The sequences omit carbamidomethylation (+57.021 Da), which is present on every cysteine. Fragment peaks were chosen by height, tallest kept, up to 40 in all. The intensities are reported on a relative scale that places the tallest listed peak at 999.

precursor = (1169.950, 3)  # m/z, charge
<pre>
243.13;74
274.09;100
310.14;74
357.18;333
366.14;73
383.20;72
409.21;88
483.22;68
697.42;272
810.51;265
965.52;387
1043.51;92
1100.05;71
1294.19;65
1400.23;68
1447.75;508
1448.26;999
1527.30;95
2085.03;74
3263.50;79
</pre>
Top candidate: IENVSAPPDVTATTSSSSSSLRPANIDLPPSGIVK
Confidence: tentative
Assignments:
243.13	b2
310.14	internal PPD
357.18	b3
409.21	internal PPDV
697.42	y7
810.51	y8
1447.75	y29^2+
1448.26	y29^2+ 13C

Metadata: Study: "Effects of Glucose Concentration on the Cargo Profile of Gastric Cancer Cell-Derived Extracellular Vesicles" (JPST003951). The sample originates from Mus musculus. The sample: strain: GAN-KP gastric cancer cells; material: extracellular vesicles from conditioned medium. Cleavage enzyme: trypsin. Spectrometer: Q Exactive.